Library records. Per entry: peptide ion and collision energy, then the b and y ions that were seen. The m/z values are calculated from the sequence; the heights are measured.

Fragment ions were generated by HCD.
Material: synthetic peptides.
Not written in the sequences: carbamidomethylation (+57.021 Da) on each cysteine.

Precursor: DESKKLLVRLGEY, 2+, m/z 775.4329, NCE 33
182.0812|18% y1
245.0768|35% b2
332.1089|13% b3
460.2038|7% b4
481.2293|4% y4
535.3218|7% b9^2+
545.8346|10% y9^2+
588.2988|20% b5
591.8639|4% b10^2+
609.8821|17% y10^2+
637.3304|25% y5
653.3981|34% y11^2+
684.8959|21% b12^2+
701.3828|20% b6
717.9194|22% y12^2+
736.3988|43% y6
814.4669|8% b7
849.4828|72% y7
913.5353|3% b8
962.5670|100% y8
1090.6619|66% y9
1218.7568|5% y10
1305.7889|3% y11

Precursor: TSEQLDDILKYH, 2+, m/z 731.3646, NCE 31
156.0768|100% y1
189.0870|6% b2
318.1296|2% b3
319.1401|11% y2
446.1881|7% b4
447.2350|9% y3
559.2722|2% b5
560.3191|6% y4
572.8035|2% y9^2+
637.3248|3% y10^2+
673.4032|3% y5
680.8408|2% y11^2+
788.4301|3% y6
902.4102|2% b8
903.4570|10% y7
1016.5411|8% y8
1144.5997|2% y9

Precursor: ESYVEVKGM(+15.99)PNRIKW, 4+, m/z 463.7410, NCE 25
205.0972|13% y1
217.0819|2% b2
333.1921|2% y2
382.5464|7% y9^3+
407.2401|4% y6^2+
415.5692|31% y10^3+
458.5835|71% y11^3+
491.6063|100% y12^3+
509.2686|9% y8^2+
545.9607|34% y13^3+
549.9556|1% b14^3+
573.3160|8% y9^2+
574.9714|9% y14^3+
622.8502|9% y10^2+
687.3715|13% y11^2+
736.9058|6% y12^2+
813.4730|2% y6

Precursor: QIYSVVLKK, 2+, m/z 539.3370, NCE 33
147.1128|29% y1
242.1499|19% b2
275.2078|40% y2
337.2340|3% y6^2+
388.2918|32% y3
405.2133|2% b3
418.7657|22% y7^2+
466.2842|5% b8^2+
487.3603|36% y4
492.2453|1% b4
586.4286|25% y5
673.4607|61% y6
836.5240|100% y7
931.5612|2% b8
949.6081|7% y8

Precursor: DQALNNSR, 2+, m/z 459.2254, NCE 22
175.1190|2% y1
244.0928|55% b2
262.1510|3% y2
315.1299|29% b3
337.6826|2% y6^2+
376.1939|6% y3
401.7119|3% y7^2+
428.2140|5% b4
490.2368|38% y4
603.3209|43% y5
674.3580|100% y6

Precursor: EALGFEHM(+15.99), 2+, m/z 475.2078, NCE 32
166.0532|63% y1
201.0870|33% b2
290.1152|2% y4^2+
303.1122|53% y2
375.1680|5% y6^2+
432.1548|16% y3
579.2231|20% y4
636.2446|100% y5
749.3287|19% y6
784.3624|3% b7
820.3658|3% y7

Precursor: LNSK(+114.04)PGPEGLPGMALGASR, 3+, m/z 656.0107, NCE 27
175.1190|5% y1
228.1343|9% b2
315.1663|5% b3
390.2096|14% y4
430.2263|68% y9^2+
497.7513|4% b9^2+
503.2936|14% y5
557.3042|7% b4
574.3307|13% y6
628.3268|4% y13^2+
631.3304|2% b12^2+
656.8375|7% y14^2+
705.3712|29% y7
732.3692|3% b14^2+
762.3927|22% y8
826.4329|3% y16^2+
859.4454|100% y9
869.9489|4% y17^2+
994.4952|10% b9
1029.5510|3% y11
1107.5793|20% b10

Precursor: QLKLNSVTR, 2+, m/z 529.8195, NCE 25
242.1499|20% b2
409.2481|60% y7^2+
462.2671|20% y4
465.7902|20% y8^2+
576.3100|80% y5
689.3940|100% y6
817.4890|100% y7